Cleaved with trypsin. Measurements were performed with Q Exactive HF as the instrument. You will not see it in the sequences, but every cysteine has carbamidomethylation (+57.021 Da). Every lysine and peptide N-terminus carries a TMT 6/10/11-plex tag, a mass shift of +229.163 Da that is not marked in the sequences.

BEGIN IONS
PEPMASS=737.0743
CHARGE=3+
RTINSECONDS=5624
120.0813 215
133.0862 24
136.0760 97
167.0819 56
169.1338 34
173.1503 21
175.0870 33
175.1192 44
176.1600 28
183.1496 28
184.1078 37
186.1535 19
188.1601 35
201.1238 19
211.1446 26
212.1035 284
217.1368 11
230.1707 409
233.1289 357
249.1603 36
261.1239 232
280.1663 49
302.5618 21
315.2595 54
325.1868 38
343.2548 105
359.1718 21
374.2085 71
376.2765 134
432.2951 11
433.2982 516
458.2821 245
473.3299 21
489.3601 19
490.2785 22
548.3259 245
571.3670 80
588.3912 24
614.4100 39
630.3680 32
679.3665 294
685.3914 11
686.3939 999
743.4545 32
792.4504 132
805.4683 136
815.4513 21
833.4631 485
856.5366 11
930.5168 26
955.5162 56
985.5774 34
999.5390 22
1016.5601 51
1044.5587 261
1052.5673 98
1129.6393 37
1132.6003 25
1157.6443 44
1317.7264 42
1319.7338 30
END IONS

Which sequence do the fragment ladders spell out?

The precursor is at m/z 737.0743, its charge is 3+, and its neutral mass is 2208.201 Da.

We read the y series from the C-terminus, starting from water plus a proton (19.018):
y1 376.2765: +357.2587 = K(+229.16)
y2 433.2982: +57.0217 = G
y3 548.3259: +115.0277 = D
y4 679.3665: +131.0406 = M
y5 792.4504: +113.0839 = L/I
y6 955.5162: +163.0658 = Y
y7 1052.5673: +97.0511 = P
The whole peptide (MH+) lies 1156.64 above the last y ion, matching an unread stretch

Reading from the N-terminal end, the b series starts at a proton (1.007):
b1 343.2548: +342.2475 = L/I with the terminal +229.16
b2 458.2821: +115.0273 = D
b3 571.3670: +113.0849 = L/I
b4 686.3939: +115.0269 = D
b5 833.4631: +147.0692 = F
b6 930.5168: +97.0537 = P
b7 1044.5587: +114.0419 = N
b8 1157.6443: +113.0856 = L/I

Match = LDLDFPNLPYLMDGK, mass (calc.) = 2208.191 Da. The steps do not tell L from I, so the letters chosen there are not shown by the ladders.

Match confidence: 99%
Ion assignments: y1+ at 376.2765, y2+ at 433.2982, y3+ at 548.3259, y4+ at 679.3665, y5+ at 792.4504, y6+ at 955.5162, y7+ at 1052.5673, b1+ at 343.2548, b2+ at 458.2821, b3+ at 571.3670, b4+ at 686.3939, b5+ at 833.4631, b6+ at 930.5168, b7+ at 1044.5587, b8+ at 1157.6443, b5-H2O+ at 815.4513, a1+ at 315.2595, a5+ at 805.4683, a7+ at 1016.5601, int. LP-CO at 183.1496, int. PN-CO at 184.1078, int. LP at 211.1446, int. PN at 212.1035, int. PY-CO at 233.1289, int. PY at 261.1239, int. PNL at 325.1868, int. FPN at 359.1718, int. LPY at 374.2085, immonium F at 120.0813, immonium Y at 136.0760, cleaved tag at 230.1707